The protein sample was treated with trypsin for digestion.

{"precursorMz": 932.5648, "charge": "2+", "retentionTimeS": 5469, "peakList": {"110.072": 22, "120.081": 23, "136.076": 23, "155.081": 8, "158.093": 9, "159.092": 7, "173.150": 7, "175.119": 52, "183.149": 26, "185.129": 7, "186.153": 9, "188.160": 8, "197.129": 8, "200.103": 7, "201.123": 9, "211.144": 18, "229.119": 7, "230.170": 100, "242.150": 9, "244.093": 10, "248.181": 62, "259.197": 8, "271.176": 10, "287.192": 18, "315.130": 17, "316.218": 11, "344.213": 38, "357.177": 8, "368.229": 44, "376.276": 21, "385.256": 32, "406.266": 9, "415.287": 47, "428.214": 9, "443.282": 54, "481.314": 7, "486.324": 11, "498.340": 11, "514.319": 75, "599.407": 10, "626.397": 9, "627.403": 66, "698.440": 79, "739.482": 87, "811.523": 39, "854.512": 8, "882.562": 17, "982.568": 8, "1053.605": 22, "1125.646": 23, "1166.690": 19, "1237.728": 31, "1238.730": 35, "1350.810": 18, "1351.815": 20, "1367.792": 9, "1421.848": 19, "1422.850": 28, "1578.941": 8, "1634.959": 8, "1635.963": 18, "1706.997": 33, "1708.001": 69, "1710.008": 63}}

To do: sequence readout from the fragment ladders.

From precursor m/z 932.5648 and charge 2+, the neutral mass comes to 1863.115 Da.

y fragments, read from the C-terminus, starting with one water and one proton (19.018):
y1 175.119: +156.101 = R
y3 385.256: +210.137 = perhaps L/I + P (order unknown)
y4 498.340: +113.084 = L/I
y5 626.397: +128.057 = Q
y6 739.482: +113.085 = L/I
y7 854.512: +115.030 = D
y8 982.568: +128.056 = Q
y9 1053.605: +71.037 = A
y10 1166.690: +113.085 = L/I
y11 1237.728: +71.038 = A
y12 1350.810: +113.082 = L/I
y13 1421.848: +71.038 = A
Mass difference, last y ion to MH+: 442.27 = perhaps G + R, or N + V, after taking off the terminal +229.16 (order unknown)

b series (read from the N-terminus; start 1.007, a proton):
b1 287.192: +286.185 = G with the terminal +229.16
b2 344.213: +57.021 = G
b3 443.282: +99.069 = V
b4 514.319: +71.037 = A
b5 627.403: +113.084 = L/I
b6 698.440: +71.037 = A
b7 811.523: +113.083 = L/I
b8 882.562: +71.039 = A
b10 1125.646: +243.084 = perhaps D + Q, or E + N, or G + W (order unknown)
b11 1238.730: +113.084 = L/I

The steps fix [+229.1629]-GGVALALAQDLQL[gap 210.137]R, where a mass stands for residues that they leave open. L is written for L/I.

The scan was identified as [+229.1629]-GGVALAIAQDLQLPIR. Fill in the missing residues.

PI accounts for the 210.137 gap (calc. 210.137).
Whole peptide: calculated 1863.114 Da, measured 1863.115.

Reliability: 99%
Marked peaks: [(158.093, "y1-NH3"), (175.119, "y1"), (183.149, "int LP-CO"), (185.129, "int AL"), (200.103, "int AQ"), (201.123, "int DL-CO"), (211.144, "int LP"), (229.119, "int DL"), (230.170, "tag ion"), (242.150, "int LQ"), (244.093, "int QD"), (259.197, "a1"), (271.176, "y2-NH3"), (287.192, "b1"), (315.130, "int AQD"), (316.218, "a2"), (344.213, "b2"), (357.177, "int QDL"), (368.229, "y3-NH3"), (385.256, "y3"), (415.287, "a3"), (428.214, "int IAQD"), (443.282, "b3"), (481.314, "y4-NH3"), (486.324, "a4"), (498.340, "y4"), (514.319, "b4"), (599.407, "a5"), (626.397, "y5"), (627.403, "b5"), (698.440, "b6"), (739.482, "y6"), (811.523, "b7"), (854.512, "y7"), (882.562, "b8"), (982.568, "y8"), (1053.605, "y9"), (1125.646, "b10"), (1166.690, "y10"), (1237.728, "y11"), (1238.730, "b11"), (1350.810, "y12"), (1351.815, "y12 iso1"), (1421.848, "y13"), (1422.850, "y13 iso1")]